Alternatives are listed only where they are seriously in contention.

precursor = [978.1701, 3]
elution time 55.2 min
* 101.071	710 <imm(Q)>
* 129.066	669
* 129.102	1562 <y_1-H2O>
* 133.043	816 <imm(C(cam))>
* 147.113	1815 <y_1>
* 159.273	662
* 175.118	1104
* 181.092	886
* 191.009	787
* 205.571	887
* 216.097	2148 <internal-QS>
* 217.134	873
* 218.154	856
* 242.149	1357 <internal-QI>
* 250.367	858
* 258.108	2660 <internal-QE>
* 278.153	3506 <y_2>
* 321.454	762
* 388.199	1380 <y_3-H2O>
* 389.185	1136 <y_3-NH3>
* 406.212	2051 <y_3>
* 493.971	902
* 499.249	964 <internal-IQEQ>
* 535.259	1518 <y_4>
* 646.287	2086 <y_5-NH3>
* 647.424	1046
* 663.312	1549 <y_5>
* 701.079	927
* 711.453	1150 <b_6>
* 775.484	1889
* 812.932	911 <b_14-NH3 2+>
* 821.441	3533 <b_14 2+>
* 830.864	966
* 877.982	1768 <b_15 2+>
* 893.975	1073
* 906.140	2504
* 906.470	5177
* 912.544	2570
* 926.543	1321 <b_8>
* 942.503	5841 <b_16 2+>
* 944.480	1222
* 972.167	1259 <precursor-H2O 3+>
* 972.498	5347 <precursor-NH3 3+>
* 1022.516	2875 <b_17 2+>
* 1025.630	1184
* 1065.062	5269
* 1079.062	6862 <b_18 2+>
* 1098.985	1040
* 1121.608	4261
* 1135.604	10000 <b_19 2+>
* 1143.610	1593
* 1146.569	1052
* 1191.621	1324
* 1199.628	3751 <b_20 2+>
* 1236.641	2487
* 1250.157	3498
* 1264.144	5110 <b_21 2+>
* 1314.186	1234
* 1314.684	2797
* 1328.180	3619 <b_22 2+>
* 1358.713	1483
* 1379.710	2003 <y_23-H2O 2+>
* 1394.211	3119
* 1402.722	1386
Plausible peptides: {"RVTQILQSPAFREDLEC[+57.0215]LIQEQMK": "99%"}
Modified residues: carbamidomethylation on C17
Elemental formula: C126H210N36O40S2
Monoisotopic mass: 2931.4946 Da
Precursor error: -2.1 ppm
Matched intensity: 58%
Cleavages seen: 12 of 23
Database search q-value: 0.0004
Protein's organism: Homo sapiens
Measured neutral mass: 2931.488 Da
Residues whose order the peaks leave open: R1-L6, Q7-S8, P9-D14

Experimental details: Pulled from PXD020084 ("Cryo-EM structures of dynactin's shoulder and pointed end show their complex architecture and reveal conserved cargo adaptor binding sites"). Organism(s): Homo sapiens. Conditions of this sample: run type: fraction series; material: purified dynactin complex from brain; treatment: BS3 crosslinking; dose: 1.5 mM BS3; time: 2 hours crosslinking at 4 °C; extract: peptide size exclusion crosslink enrichment; fraction: SEC fraction 10. Peptides were generated by digestion with trypsin. Instrument | Orbitrap Fusion Lumos.